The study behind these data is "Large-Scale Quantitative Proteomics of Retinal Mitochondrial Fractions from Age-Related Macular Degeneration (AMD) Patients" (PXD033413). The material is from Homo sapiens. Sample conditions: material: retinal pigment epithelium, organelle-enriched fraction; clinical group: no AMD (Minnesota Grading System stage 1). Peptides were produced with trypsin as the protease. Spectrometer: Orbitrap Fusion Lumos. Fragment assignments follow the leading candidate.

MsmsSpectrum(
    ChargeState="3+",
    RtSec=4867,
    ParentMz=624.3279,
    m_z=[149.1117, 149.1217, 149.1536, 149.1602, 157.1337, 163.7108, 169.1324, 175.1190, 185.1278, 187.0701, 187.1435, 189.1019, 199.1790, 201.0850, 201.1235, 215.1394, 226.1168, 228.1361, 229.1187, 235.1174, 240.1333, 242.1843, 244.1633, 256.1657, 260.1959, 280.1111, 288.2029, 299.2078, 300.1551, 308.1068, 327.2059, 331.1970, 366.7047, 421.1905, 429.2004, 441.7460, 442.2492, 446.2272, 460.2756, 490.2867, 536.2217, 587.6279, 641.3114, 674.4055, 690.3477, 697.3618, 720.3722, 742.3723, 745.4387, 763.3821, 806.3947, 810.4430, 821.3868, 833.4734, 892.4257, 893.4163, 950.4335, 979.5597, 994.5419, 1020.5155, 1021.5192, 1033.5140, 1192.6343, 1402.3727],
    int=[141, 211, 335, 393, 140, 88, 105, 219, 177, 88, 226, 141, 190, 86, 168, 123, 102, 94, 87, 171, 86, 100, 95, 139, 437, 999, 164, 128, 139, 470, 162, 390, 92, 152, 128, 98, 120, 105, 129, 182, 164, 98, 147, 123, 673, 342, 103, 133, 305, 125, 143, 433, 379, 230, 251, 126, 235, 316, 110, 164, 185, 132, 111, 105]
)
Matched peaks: {"y2-H2O+": 242.1843, "y2+": 260.1959, "a2+": 280.1111, "b2+": 308.1068, "b3+": 421.1905, "y4+": 460.2756, "y9++": 490.2867, "b4+": 536.2217, "b11-NH3++": 641.3114, "y6+": 674.4055, "b12-H2O++": 697.3618, "y7+": 745.4387, "b6+": 763.3821, "b14++": 806.3947, "b7+": 892.4257, "y9+": 979.5597}
Proposed peptide: C(+57.02)FLDKVEPHATIAEIK, 99%
Chemical formula: C84H135N21O25S
Explained intensity: 34%
Backbone bonds with an ion: 9 of 15
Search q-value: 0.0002
Organism: Homo sapiens
Neutral mass: 1869.962 Da
Residues the ladder does not order: C1-F2, K5-V6, P8-H9, T11-I12, A13-E14, I15-K16